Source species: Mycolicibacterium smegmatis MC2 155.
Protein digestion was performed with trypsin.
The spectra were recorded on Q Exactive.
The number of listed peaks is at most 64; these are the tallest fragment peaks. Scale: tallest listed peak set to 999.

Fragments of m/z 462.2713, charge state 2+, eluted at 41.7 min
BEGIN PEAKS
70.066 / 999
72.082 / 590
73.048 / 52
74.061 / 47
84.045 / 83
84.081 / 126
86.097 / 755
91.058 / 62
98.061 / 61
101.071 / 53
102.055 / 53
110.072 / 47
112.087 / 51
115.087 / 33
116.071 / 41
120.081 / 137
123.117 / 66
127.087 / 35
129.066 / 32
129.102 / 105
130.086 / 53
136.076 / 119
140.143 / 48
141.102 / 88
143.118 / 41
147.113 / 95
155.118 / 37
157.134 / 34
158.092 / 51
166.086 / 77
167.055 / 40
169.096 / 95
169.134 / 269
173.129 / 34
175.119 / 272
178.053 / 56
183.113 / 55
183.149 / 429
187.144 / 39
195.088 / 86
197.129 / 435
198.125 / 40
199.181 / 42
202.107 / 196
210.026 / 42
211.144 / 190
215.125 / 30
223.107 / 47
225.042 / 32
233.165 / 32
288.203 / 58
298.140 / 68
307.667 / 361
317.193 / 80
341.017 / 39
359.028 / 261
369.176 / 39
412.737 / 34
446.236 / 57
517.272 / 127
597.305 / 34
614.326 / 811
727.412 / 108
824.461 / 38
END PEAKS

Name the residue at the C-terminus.
Arginine, symbol R.

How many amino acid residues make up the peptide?
Peptide length = 9 residues.

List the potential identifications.
1. VPLPAEAAR, very strong

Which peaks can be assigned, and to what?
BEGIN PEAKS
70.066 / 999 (immonium P)
72.082 / 590 (immonium V)
73.048 / 52 (?)
74.061 / 47 (?)
84.045 / 83 (immonium E-H2O)
84.081 / 126 (?)
86.097 / 755 (immonium L/I)
91.058 / 62 (?)
98.061 / 61 (?)
101.071 / 53 (?)
102.055 / 53 (immonium E)
110.072 / 47 (?)
112.087 / 51 (immonium R-NH3)
115.087 / 33 (?)
116.071 / 41 (?)
120.081 / 137 (?)
123.117 / 66 (?)
127.087 / 35 (?)
129.066 / 32 (?)
129.102 / 105 (?)
130.086 / 53 (?)
136.076 / 119 (?)
140.143 / 48 (?)
141.102 / 88 (int PA-CO)
143.118 / 41 (?)
147.113 / 95 (?)
155.118 / 37 (?)
157.134 / 34 (?)
158.092 / 51 (y1-NH3+)
166.086 / 77 (?)
167.055 / 40 (?)
169.096 / 95 (int PA)
169.134 / 269 (a2+)
173.129 / 34 (?)
175.119 / 272 (y1+)
178.053 / 56 (?)
183.113 / 55 (?)
183.149 / 429 (int PL-CO)
187.144 / 39 (?)
195.088 / 86 (?)
197.129 / 435 (b2+)
198.125 / 40 (?)
199.181 / 42 (?)
202.107 / 196 (?)
210.026 / 42 (?)
211.144 / 190 (int PL)
215.125 / 30 (?)
223.107 / 47 (?)
225.042 / 32 (?)
233.165 / 32 (?)
288.203 / 58 (?)
298.140 / 68 (int PAE)
307.667 / 361 (y6++)
317.193 / 80 (y3+)
341.017 / 39 (?)
359.028 / 261 (?)
369.176 / 39 (int PAEA)
412.737 / 34 (y8++)
446.236 / 57 (y4+)
517.272 / 127 (y5+)
597.305 / 34 (y6-NH3+)
614.326 / 811 (y6+)
727.412 / 108 (y7+)
824.461 / 38 (y8+)
END PEAKS

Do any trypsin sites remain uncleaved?
It has none.

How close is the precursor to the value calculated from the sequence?
The m/z calculates to 462.2691, so the error is +4.8 ppm.

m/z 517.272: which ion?
For m/z 517.272, the assignment is y5+: the last 5 residues (AEAAR), charge 1+.